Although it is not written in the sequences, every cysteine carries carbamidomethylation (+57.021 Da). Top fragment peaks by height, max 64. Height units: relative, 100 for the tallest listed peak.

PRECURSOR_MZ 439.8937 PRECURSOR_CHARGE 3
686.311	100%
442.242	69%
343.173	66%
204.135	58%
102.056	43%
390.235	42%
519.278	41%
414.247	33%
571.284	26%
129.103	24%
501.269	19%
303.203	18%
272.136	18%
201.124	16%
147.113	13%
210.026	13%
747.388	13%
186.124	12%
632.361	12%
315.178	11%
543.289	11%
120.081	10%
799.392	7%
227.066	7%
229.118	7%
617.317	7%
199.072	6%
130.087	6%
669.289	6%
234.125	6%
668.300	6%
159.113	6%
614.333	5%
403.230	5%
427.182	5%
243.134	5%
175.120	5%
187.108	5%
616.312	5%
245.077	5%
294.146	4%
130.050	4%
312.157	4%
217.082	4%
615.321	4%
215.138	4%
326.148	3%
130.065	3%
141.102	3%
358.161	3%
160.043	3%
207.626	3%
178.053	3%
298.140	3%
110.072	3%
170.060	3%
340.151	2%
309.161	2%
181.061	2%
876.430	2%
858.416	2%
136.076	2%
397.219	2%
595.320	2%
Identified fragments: {"147.113": "y_1", "204.135": "y_2", "159.113": "y_3++", "519.278": "y_5", "632.361": "y_6", "747.388": "y_7", "876.430": "y_8", "442.242": "b_4", "571.284": "b_5", "686.311": "b_6", "799.392": "b_7", "129.103": "y_1-H2O", "130.087": "y_1-NH3", "186.124": "y_2-H2O", "187.108": "y_2-NH3", "501.269": "y_5-H2O", "858.416": "y_8-H2O", "668.300": "b_6-H2O", "669.289": "b_6-NH3", "414.247": "a_4", "543.289": "a_5", "201.124": "internal-SI", "217.082": "internal-ED-CO", "227.066": "internal-ED-H2O", "229.118": "internal-DI", "245.077": "internal-ED", "340.151": "internal-EDI-H2O", "358.161": "internal-EDI", "102.056": "E immonium"}
Top candidate: DAVREDIDSIGK, 0.60; DAVREIDDSIGK, 0.15
Measured neutral mass: 1316.659 Da

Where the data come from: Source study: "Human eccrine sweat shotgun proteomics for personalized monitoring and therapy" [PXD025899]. The biological source of the sample is Homo sapiens. Recorded for this sample: material: eccrine sweat; clinical group: healthy. The protease here was trypsin. Note that the instrument was Q Exactive Plus. Charge deconvolution was applied to those fragments whose charge was readable.